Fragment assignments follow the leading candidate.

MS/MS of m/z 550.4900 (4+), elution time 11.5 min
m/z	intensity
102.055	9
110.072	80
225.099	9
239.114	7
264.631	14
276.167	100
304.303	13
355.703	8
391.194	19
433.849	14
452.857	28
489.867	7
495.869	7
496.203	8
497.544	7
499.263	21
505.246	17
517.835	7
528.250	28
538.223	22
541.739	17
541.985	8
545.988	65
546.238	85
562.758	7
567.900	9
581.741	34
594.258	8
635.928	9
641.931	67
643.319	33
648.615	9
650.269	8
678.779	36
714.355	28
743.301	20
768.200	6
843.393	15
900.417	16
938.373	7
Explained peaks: {"Imm-E": 102.055, "Imm-H": 110.072, "int. HS": 225.099, "y4++": 264.631, "y2": 276.167, "y3": 391.194, "y10+++": 433.849, "y11+++": 452.857, "y12+++": 495.869, "y12+++ iso1": 496.203, "b4": 499.263, "y4": 528.250, "y8++": 538.223, "precursor-H2O++++": 545.988, "precursor-NH3++++": 546.238, "b11++": 562.758, "y9++": 581.741, "b17+++": 641.931, "b6": 643.319, "y10++": 650.269, "y11++": 678.779, "b7": 714.355, "y12++": 743.301, "b8": 843.393, "b9": 900.417, "y7": 938.373}
Peptide matches:
#1 VRQDSGAEGHSHSC[Carbamidomethyl]YHDTR | 99%
Modified residues: carbamidomethylation on C14
Chemical formula: C87H131N33O33S
Monoisotopic mass: 2197.9308 Da
Explained intensity: 86%
Bonds covered: 11 of 18
From protein: E3 ubiquitin-protein ligase TRIM35 (TRIM35, Q9UPQ4)
Species: Homo sapiens

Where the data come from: The analysed material came from Homo sapiens. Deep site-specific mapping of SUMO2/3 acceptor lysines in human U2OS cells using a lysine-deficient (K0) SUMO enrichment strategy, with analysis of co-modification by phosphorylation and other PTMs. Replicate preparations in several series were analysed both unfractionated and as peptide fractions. The sample: strain: U2OS; material: cells; method: Q Exactive HF; fraction: F1. The proteins were cleaved with trypsin. For these spectra the fragmentation method was HCD.